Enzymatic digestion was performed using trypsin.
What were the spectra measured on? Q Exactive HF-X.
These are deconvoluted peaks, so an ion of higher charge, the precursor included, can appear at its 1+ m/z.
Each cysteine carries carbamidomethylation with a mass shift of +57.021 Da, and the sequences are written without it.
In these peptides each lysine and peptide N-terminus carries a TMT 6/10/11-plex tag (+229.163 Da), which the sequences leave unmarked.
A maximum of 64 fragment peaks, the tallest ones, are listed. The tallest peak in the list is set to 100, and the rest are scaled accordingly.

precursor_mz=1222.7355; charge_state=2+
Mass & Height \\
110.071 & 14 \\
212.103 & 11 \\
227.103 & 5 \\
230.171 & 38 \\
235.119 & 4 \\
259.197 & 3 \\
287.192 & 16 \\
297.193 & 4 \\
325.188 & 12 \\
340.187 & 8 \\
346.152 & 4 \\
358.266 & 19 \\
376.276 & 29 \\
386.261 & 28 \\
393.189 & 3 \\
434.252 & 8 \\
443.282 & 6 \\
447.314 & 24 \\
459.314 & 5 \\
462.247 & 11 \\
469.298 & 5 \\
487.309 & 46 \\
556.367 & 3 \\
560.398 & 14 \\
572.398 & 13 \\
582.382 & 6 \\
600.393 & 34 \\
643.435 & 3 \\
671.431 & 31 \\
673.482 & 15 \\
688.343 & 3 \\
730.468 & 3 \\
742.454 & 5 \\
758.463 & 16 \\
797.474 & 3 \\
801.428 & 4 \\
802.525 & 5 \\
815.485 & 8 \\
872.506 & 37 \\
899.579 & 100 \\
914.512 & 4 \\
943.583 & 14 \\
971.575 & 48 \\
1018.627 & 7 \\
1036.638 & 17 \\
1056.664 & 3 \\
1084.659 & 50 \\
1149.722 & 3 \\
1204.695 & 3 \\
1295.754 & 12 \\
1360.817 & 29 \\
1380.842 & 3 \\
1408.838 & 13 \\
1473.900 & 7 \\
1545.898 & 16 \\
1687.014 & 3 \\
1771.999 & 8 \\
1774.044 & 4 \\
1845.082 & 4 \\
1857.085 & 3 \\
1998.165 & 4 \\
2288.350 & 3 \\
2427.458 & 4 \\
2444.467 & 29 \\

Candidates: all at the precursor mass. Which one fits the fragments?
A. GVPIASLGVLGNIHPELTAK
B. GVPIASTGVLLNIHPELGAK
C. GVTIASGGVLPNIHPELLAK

C

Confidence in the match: confident, 99%
Peak assignments: y1 = 376.276, y2 = 447.314, y3 = 560.398, y4 = 673.482, y5 = 802.525, y6 = 899.579, y7 = 1036.638, y8 = 1149.722, y10 = 1360.817, y11 = 1473.900, y14 = 1687.014, y15 = 1774.044, y16 = 1845.082, b1 = 287.192, b2 = 386.261, b3 = 487.309, b4 = 600.393, b5 = 671.431, b6 = 758.463, b7 = 815.485, b8 = 872.506, b9 = 971.575, b10 = 1084.659, b12 = 1295.754, b13 = 1408.838, b14 = 1545.898, b16 = 1771.999, b18 = 1998.165, y7-18 = 1018.627, b3-18 = 469.298, b4-18 = 582.382, b7-18 = 797.474, a1 = 259.197, a2 = 358.266, a3 = 459.314, a4 = 572.398, a5 = 643.435, a6 = 730.468, a9 = 943.583, a10 = 1056.664, a13 = 1380.842, p = 2444.467, internal-PN = 212.103, internal-PE = 227.103, internal-HP = 235.119, internal-LPN = 325.188, internal-PEL = 340.187, internal-PNIH = 462.247, internal-PNIHPE = 688.343, immonium H = 110.071, whole tag = 230.171